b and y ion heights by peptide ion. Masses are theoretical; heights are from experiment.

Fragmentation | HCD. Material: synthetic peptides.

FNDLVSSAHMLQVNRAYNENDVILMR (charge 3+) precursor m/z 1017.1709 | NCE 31
175.1190; 0.16 [y1]
262.1186; 0.17 [b2]
377.1456; 0.76 [b3]
490.2296; 0.20 [b4]
589.2980; 0.05 [b5]
631.3960; 0.17 [y5]
804.4016; 0.04 [y13++]
834.3992; 0.04 [b8]
853.9358; 0.04 [y14++]
892.4490; 0.09 [b16++]
917.9651; 0.12 [y15++]
971.4581; 0.05 [b9]
974.5071; 0.20 [y16++]
989.5084; 0.05 [y8]
1040.0273; 0.28 [y17++]
1102.4987; 0.04 [b10]
1108.5568; 0.30 [y18++]
1144.0753; 0.22 [y19++]
1187.5913; 0.27 [y20++]
1210.0583; 0.04 [b21++]
1231.1074; 1.00 [y21++]
1280.6416; 0.49 [y22++]
1337.1836; 0.05 [y23++]
1337.6519; 0.17 [y11]
1343.6412; 0.04 [b12]
1394.6971; 0.10 [y24++]

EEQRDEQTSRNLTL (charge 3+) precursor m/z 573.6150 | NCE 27
132.1019; 0.64 [y1]
233.1496; 0.43 [y2]
259.0925; 0.06 [b2]
394.1645; 0.02 [b6++]
402.7323; 0.02 [y7++]
458.1938; 0.02 [b7++]
508.7176; 0.02 [b8++]
543.2521; 0.01 [b4]
616.3777; 0.06 [y5]
630.2842; 0.04 [b10++]
658.2791; 0.05 [b5]
666.8469; 0.08 [y11++]
687.3057; 0.38 [b11++]
703.4097; 0.31 [y6]
730.8762; 0.38 [y12++]
743.8477; 0.93 [b12++]
787.3217; 0.11 [b6]
794.3715; 1.00 [b13++]
804.4574; 0.43 [y7]
915.3802; 0.04 [b7]
932.5160; 0.06 [y8]

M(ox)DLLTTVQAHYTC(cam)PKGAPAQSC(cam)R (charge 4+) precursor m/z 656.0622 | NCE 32
175.1190; 0.17 [y1]
263.0696; 0.88 [b2]
359.6687; 0.18 [y6++]
376.1537; 0.97 [b3]
411.1939; 0.13 [y11+++]
536.2719; 0.24 [y10++]
611.2824; 0.17 [y16+++]
616.2872; 0.11 [y11++]
644.3052; 0.27 [y17+++]
666.8110; 0.13 [y12++]
677.9878; 0.25 [y18+++]
711.6703; 0.87 [y19+++]
718.3301; 1.00 [y6]
748.3427; 0.28 [y13++]
749.3650; 0.52 [y20+++]
789.3672; 0.18 [y7]
816.8721; 0.32 [y14++]
825.4020; 0.15 [y22+++]
846.3887; 0.74 [y8]
852.3907; 0.53 [y15++]
916.4200; 0.51 [y16++]
916.9371; 0.29 [b16++]
965.9542; 0.18 [y17++]
1016.4780; 0.25 [y18++]
1071.5364; 0.16 [y10]

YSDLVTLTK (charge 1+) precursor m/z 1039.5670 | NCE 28
248.1605; 0.14 [y2]
361.2445; 0.31 [y3]
366.1296; 0.31 [b3]
462.2922; 1.00 [y4]
479.2137; 0.41 [b4]
561.3607; 0.20 [y5]
578.2820; 0.33 [b5]
674.4447; 0.30 [y6]
679.3297; 0.33 [b6]
792.4138; 0.22 [b7]
893.4615; 0.15 [b8]

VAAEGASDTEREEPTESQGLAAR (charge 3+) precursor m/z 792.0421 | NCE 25
171.1128; 0.46 [b2]
175.1190; 0.03 [y1]
242.1499; 0.24 [b3]
317.1932; 0.04 [y3]
371.1925; 0.16 [b4]
428.2140; 0.04 [b5]
487.2987; 0.07 [y5]
499.2511; 0.05 [b6]
515.2698; 0.21 [y10++]
608.7756; 0.02 [b12++]
615.3573; 0.03 [y6]
673.2969; 0.11 [b13++]
702.3893; 0.10 [y7]
722.3630; 0.03 [y13++]
786.8843; 0.03 [y14++]
831.4319; 0.04 [y8]
837.4081; 0.12 [y15++]
894.9216; 0.13 [y16++]
932.4796; 0.03 [y9]
938.4376; 0.51 [y17++]
972.9245; 0.02 [b19++]
973.9561; 0.22 [y18++]
1002.4669; 1.00 [y19++]
1029.5323; 0.19 [y10]
1066.9882; 0.39 [y20++]
1087.5015; 0.02 [b11]
1102.5067; 0.58 [y21++]
1138.0253; 0.20 [y22++]
1345.5867; 0.07 [b13]

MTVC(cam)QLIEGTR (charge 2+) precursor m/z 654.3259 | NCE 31
175.1190; 0.10 [y1]
233.0954; 0.27 [b2]
276.1666; 0.03 [y2]
332.1638; 0.06 [b3]
333.1881; 0.29 [y3]
462.2307; 0.40 [y4]
488.7477; 0.16 [y8++]
492.1945; 0.04 [b4]
538.2819; 0.04 [y9++]
575.3148; 0.50 [y5]
588.8057; 0.01 [y10++]
620.2531; 0.03 [b5]
688.3988; 0.48 [y6]
733.3372; 0.04 [b6]
816.4574; 0.51 [y7]
976.4880; 1.00 [y8]
1075.5564; 0.42 [y9]
1176.6041; 0.12 [y10]